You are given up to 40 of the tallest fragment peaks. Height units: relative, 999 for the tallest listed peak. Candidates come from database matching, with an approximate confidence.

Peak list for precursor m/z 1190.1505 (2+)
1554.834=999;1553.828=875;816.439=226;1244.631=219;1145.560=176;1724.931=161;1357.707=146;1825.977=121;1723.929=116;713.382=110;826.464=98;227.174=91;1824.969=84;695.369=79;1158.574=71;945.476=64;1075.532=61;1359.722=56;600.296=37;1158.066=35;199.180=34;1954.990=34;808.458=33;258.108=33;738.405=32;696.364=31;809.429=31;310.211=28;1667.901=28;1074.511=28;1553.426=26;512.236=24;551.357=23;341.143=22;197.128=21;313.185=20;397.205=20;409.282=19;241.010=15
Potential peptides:
1) LLAQETGLPVIVAEEPLTC[Carbamidomethyl]VAR, 99%
Modifications: carbamidomethylation on C19
Molecular formula: C105H179N27O33S
Theoretical neutral mass: 2378.2879 Da
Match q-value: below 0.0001
Source protein: Cell shape-determining protein MreB (mreB, Q9HVU0)
Neutral mass: 2378.286 Da
Stretches of unproven order: A3-E5, P9-V10, P16-R22
Interpreted peaks: 816.439 y7, 945.476 y8, 1074.511 y9, 1145.560 y10, 1244.631 y11, 1357.707 y12, 1553.828 y14, 1723.929 y16, 1824.969 y17, 227.174 b2, 713.382 b7, 826.464 b8, 695.369 b7-18, 696.364 b7-17, 808.458 b8-18, 809.429 b8-17, 199.180 a2, 197.128 int. PV, 258.108 int. QE, 310.211 int. LPV, 313.185 int. LAQ, 409.282 int. PVIV, 1554.834 y14 isotope, 1724.931 y16 isotope, 1825.977 y17 isotope

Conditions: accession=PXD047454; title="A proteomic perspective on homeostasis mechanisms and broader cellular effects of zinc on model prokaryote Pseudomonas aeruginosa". Material from Pseudomonas aeruginosa PAO1 was analysed. Proteomic study of how zinc availability affects Pseudomonas aeruginosa, comparing cultures grown in M9 minimal medium with or without 14.2 µM added Zn2+. Strain MPAO1 and a cntM knockout unable to make the zinc-complexing metabolite pseudopaline were used, with biological triplicates analysed by both DDA and DIA. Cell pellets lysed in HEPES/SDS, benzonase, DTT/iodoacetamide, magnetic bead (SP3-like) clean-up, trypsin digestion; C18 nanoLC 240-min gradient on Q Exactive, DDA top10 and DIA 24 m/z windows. Sample conditions: material: cells; medium: M9 minimal medium; time: 16 h (mid-log phase). Cleaved with trypsin. Run on Q Exactive.